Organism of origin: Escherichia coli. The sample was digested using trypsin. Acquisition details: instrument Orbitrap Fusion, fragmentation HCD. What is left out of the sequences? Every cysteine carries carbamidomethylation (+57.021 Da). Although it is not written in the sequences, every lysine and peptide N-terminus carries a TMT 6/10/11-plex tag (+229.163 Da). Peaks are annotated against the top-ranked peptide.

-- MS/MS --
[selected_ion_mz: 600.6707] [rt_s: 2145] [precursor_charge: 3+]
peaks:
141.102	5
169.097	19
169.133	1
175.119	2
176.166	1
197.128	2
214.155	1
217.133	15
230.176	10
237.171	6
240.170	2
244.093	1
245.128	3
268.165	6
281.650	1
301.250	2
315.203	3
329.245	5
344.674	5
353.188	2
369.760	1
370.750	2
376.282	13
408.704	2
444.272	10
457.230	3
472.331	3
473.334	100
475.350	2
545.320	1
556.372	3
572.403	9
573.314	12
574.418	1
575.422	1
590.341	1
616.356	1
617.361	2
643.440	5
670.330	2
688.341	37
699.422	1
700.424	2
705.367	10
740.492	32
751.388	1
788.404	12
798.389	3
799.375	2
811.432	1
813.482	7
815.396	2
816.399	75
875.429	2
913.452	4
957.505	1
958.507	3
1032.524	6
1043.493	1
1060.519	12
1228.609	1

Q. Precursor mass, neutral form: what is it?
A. A neutral mass of 1798.990 Da follows from (m/z − 1.00728) × 3.

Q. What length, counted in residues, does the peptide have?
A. Its length is 12 residues.

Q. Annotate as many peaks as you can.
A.
* 376.282 = y1+
* 473.334 = y2+
* 237.171 = y2++
* 572.403 = y3+
* 643.440 = y4+
* 740.492 = y5+
* 370.750 = y5++
* 329.245 = b1+
* 444.272 = b2+
* 573.314 = b3+
* 688.341 = b4+
* 816.399 = b5+
* 913.452 = b6+
* 1060.519 = b7+
* 1228.609 = b9+
* 670.330 = b4-H2O+
* 798.389 = b5-H2O+
* 799.375 = b5-NH3+
* 1043.493 = b7-NH3+
* 301.250 = a1+
* 545.320 = a3+
* 788.404 = a5+
* 1032.524 = a7+
* 141.102 = PA-CO internal
* 169.097 = PA internal
* 169.133 = VP-CO internal
* 197.128 = VP internal
* 217.133 = PF-CO internal
* 244.093 = DQ internal
* 245.128 = PF internal

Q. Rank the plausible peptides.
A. {"VDEDQPFPAVPK": 0.99}

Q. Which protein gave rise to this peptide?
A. Beta-galactosidase (lacZ, Q8X685), residues 507 to 518.